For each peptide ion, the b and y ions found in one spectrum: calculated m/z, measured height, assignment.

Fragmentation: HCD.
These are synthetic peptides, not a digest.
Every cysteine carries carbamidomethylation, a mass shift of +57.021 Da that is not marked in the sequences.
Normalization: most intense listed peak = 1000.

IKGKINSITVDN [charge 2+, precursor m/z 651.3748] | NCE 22
133.061 ; intensité 330 "y1"
242.186 ; intensité 160 "b2"
248.088 ; intensité 190 "y2"
347.156 ; intensité 130 "y3"
427.303 ; intensité 40 "b4"
427.777 ; intensité 20 "b8++"
448.204 ; intensité 220 "y4"
478.300 ; intensité 130 "b9++"
527.835 ; intensité 460 "b10++"
540.387 ; intensité 70 "b5"
561.288 ; intensité 30 "y5"
585.348 ; intensité 1000 "b11++"
594.833 ; intensité 140 "y11++"
648.320 ; intensité 20 "y6"
654.430 ; intensité 60 "b6"
741.462 ; intensité 50 "b7"
762.363 ; intensité 30 "y7"
854.546 ; intensité 260 "b8"
875.447 ; intensité 20 "y8"
955.594 ; intensité 130 "b9"
1054.662 ; intensité 140 "b10"
1060.563 ; intensité 200 "y10"

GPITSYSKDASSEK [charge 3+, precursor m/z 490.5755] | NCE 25
147.113 ; intensité 20 "y1"
155.081 ; intensité 240 "b2"
268.166 ; intensité 60 "b3"
369.213 ; intensité 20 "b4"
426.209 ; intensité 20 "y8++"
450.219 ; intensité 20 "y4"
507.741 ; intensité 70 "y9++"
521.257 ; intensité 20 "y5"
551.257 ; intensité 240 "y10++"
601.780 ; intensité 1000 "y11++"
636.284 ; intensité 50 "y6"
658.322 ; intensité 790 "y12++"
706.849 ; intensité 10 "y13++"
764.378 ; intensité 20 "y7"
851.411 ; intensité 30 "y8"
1014.474 ; intensité 10 "y9"
1101.506 ; intensité 20 "y10"

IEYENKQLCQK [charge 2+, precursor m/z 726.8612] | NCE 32
147.113 ; intensité 190 "y1"
243.134 ; intensité 1000 "b2"
275.171 ; intensité 170 "y2"
402.723 ; intensité 10 "y6++"
406.197 ; intensité 150 "b3"
435.202 ; intensité 520 "y3"
459.745 ; intensité 150 "y7++"
524.266 ; intensité 110 "y8++"
535.240 ; intensité 100 "b4"
548.286 ; intensité 380 "y4"
605.798 ; intensité 980 "y9++"
649.283 ; intensité 40 "b5"
670.319 ; intensité 460 "y10++"
676.345 ; intensité 360 "y5"
777.378 ; intensité 70 "b6"
804.440 ; intensité 250 "y6"
905.436 ; intensité 130 "b7"
918.483 ; intensité 450 "y7"
1018.520 ; intensité 90 "b8"
1047.525 ; intensité 320 "y8"
1178.551 ; intensité 40 "b9"
1210.589 ; intensité 490 "y9"
1306.610 ; intensité 20 "b10"
1339.631 ; intensité 80 "y10"

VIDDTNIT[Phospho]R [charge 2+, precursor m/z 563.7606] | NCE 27
175.119 ; intensité 50 "y1"
213.160 ; intensité 340 "b2"
328.187 ; intensité 80 "b3"
356.133 ; intensité 20 "y2"
443.214 ; intensité 30 "b4"
514.226 ; intensité 20 "y8++"
583.260 ; intensité 40 "y4"
658.304 ; intensité 10 "b6"
684.308 ; intensité 90 "y5"
799.335 ; intensité 140 "y6"
914.362 ; intensité 1000 "y7"
1027.446 ; intensité 100 "y8"